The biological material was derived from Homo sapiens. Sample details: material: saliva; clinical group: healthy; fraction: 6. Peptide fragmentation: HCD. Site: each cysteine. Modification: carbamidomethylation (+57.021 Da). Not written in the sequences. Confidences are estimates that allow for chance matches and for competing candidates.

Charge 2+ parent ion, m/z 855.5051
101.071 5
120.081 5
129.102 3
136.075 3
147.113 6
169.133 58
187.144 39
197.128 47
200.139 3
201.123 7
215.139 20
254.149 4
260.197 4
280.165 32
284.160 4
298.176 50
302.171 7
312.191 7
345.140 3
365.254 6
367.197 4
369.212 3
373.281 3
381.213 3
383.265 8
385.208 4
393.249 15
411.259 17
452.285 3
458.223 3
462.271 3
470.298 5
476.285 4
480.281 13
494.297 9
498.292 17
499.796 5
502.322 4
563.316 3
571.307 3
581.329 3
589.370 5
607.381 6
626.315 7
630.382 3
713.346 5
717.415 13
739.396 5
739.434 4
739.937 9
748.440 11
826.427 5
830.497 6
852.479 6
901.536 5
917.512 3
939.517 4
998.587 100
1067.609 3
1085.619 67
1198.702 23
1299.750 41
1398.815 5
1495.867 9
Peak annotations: {"147.113": "y1+", "260.197": "y2+", "373.281": "y3+", "502.322": "y4+", "630.382": "y5+", "717.415": "y6+", "830.497": "y7+", "901.536": "y8+", "998.587": "y9+", "499.796": "y9++", "1085.619": "y10+", "1198.702": "y11+", "1299.750": "y12+", "1398.815": "y13+", "1495.867": "y14+", "748.440": "y14++", "215.139": "b2+", "312.191": "b3+", "411.259": "b4+", "129.102": "y1-H2O+", "1067.609": "y10-H2O+", "739.434": "y14-H2O++", "197.128": "b2-H2O+", "393.249": "b4-H2O+", "494.297": "b5-H2O+", "607.381": "b6-H2O+", "187.144": "a2+", "383.265": "a4+", "201.123": "int(VT)", "280.165": "int(PVT-H2O)", "284.160": "int(TLS-H2O)", "298.176": "int(PVT)", "302.171": "int(TLS)", "345.140": "int(SQE)", "369.212": "int(LSPA)", "458.223": "int(LSQE)", "498.292": "int(PVTLS)", "626.315": "int(PALSQE)", "101.071": "Q immonium"}
Match: TLPVTLSPALSQELLK
Reliability: very strong
Mods: none; Chemical formula: C78H136N18O24; Theoretical neutral mass: 1708.9975 Da; Error: -1.1 ppm; Backbone bonds with an ion: 14 of 15